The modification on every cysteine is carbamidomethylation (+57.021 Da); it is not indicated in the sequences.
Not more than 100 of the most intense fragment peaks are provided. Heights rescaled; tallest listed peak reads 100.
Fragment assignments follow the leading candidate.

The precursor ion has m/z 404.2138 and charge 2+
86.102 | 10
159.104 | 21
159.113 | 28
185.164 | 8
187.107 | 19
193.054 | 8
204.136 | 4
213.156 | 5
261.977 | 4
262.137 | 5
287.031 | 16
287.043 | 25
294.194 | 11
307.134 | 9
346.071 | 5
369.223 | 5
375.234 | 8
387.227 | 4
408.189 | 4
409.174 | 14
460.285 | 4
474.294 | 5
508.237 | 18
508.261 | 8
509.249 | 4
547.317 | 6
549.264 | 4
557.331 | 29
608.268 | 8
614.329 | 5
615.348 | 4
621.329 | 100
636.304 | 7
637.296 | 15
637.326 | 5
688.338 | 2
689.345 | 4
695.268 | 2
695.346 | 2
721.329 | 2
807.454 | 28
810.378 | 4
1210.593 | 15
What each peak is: [(262.137, "y2"), (409.174, "y3"), (508.237, "y4"), (621.329, "y5"), (187.107, "b2"), (159.113, "a2")]
Suggested sequence: SVLVM(ox)DK (very likely, 90%)
PTMs: oxidation on M5; Monoisotopic mass: 806.4208 Da; Matched intensity: 37%; Bond coverage: 4 of 6; Organism: Helicobacter pylori; Observed mass: 806.413 Da; Order taken from the database: S1-V2, D6-K7

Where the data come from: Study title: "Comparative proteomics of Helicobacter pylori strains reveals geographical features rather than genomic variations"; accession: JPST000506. Experimental condition: organism: Helicobacter pylori. Digestion was done with trypsin.